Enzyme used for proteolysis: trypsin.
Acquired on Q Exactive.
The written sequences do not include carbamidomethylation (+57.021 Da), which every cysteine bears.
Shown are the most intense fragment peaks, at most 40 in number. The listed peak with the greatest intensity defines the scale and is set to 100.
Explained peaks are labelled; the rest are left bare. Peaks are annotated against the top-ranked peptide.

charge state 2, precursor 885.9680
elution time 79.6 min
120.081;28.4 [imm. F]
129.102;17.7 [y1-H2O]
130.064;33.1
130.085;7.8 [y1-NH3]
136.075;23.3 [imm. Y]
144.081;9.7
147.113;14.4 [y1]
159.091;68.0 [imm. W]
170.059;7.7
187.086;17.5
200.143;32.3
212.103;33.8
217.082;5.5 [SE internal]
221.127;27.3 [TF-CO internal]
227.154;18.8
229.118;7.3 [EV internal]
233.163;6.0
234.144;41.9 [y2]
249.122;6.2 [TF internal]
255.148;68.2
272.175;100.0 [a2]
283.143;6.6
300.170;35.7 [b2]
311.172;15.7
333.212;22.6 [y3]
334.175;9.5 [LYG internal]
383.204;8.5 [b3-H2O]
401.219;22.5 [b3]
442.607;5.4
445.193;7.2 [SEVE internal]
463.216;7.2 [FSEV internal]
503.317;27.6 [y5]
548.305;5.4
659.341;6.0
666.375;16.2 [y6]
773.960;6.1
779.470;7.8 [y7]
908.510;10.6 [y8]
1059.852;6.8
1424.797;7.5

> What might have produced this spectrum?
WLTFSEVELYGIVSK
Certainty: 0.99
Other candidates: none close

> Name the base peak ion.
m/z: 272.175 | Ion: a2 | Description: the first 2 residues (WL), charge 1+, minus CO

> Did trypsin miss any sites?
No missed cleavages.

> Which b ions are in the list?
b2 and b3.